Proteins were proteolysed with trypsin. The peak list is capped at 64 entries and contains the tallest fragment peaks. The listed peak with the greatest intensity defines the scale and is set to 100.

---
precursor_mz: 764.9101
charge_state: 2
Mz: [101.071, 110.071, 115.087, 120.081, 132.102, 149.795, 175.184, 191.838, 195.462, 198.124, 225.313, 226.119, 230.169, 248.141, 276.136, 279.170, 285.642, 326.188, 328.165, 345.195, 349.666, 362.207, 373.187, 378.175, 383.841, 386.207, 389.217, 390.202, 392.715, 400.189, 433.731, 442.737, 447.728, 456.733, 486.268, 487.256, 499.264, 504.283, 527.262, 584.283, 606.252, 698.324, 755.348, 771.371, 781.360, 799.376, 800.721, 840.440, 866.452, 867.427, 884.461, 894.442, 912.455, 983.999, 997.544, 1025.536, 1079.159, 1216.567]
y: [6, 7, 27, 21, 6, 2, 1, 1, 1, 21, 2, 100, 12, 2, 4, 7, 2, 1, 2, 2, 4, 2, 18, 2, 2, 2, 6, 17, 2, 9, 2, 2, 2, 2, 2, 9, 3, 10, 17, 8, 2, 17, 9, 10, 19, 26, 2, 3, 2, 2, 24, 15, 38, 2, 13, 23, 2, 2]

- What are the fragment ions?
  imm. Q (101.07), imm. H (110.07), imm. F (120.08), y1 (132.10), int(PQ-CO) (198.12), int(PQ) (226.12), whole tag (230.17), int(QF-CO) (248.14), int(QF) (276.14), y2 (279.17), a1 (362.21), int(PQF) (373.19), int(GNTL) (386.21), y3-H2O (389.22), b1 (390.20), b5++ (400.19), b6-H2O++ (447.73), b6++ (456.73), y4-H2O (486.27), y4-NH3 (487.26), a2 (499.26), y4 (504.28), b2 (527.26), b3 (584.28), b4 (698.32), b5-H2O (781.36), b5 (799.38), a6 (884.46), b6-H2O (894.44), b6 (912.46), a7 (997.54), b7 (1025.54)

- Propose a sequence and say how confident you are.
  [+229.1629]-C[+57.0215]HGNTLLPQFL
Conf.: confident, 99%